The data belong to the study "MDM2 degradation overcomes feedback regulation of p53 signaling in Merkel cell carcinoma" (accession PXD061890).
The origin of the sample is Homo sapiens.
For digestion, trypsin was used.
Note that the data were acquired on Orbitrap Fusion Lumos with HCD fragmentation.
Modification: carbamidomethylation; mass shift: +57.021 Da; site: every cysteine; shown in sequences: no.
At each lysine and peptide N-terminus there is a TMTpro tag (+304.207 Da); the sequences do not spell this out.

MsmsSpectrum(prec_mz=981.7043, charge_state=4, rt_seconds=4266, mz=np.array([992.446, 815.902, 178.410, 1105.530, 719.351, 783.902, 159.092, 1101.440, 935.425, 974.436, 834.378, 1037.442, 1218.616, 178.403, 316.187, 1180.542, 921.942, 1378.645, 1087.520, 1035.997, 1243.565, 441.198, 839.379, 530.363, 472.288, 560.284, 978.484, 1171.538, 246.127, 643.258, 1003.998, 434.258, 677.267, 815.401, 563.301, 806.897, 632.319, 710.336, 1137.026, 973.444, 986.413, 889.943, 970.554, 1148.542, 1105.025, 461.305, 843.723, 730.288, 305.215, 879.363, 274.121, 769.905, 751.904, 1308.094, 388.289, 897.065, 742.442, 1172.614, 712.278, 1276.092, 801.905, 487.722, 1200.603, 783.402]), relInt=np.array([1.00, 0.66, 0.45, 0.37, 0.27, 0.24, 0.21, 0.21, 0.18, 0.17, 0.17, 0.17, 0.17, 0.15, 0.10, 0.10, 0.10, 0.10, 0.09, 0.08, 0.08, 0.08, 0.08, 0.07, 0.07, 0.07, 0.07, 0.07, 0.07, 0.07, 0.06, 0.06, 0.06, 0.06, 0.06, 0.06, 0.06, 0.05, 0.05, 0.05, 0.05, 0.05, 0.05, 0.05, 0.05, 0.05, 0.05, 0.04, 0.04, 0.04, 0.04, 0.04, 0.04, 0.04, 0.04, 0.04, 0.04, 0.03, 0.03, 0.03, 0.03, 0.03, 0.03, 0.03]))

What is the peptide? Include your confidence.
{"EEM(ox)EM(ox)DPKPDLDSDSWCLLGTDSCRPSL": "99%"}

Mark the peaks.
- imm(W), 159.092
- internal SW, 274.121
- intact tag, 305.215
- y3, 316.187
- b1, 434.258
- internal PDLD, 441.198
- y4, 472.288
- y9-H2O²⁺, 487.722
- internal PK, 530.363
- b2, 563.301
- y5, 632.319
- internal PDLDSD, 643.258
- b3, 710.336
- y6, 719.351
- internal DPKP, 742.442
- b8-H2O²⁺, 806.897
- b8²⁺, 815.902
- y7, 834.378
- b4, 839.379
- b10²⁺, 921.942
- y8, 935.425
- internal PKPDLD, 970.554
- y9-H2O, 974.436
- b11²⁺, 978.484
- b5, 986.413
- y9, 992.446
- b12²⁺, 1035.997
- b6-CH4SO, 1037.442
- y10-H2O, 1087.520
- b6, 1101.440
- y10, 1105.530
- b14²⁺, 1137.026
- b15-H2O²⁺, 1171.538
- b15²⁺, 1180.542
- y11-H2O, 1200.603
- y11, 1218.616
- y12, 1378.645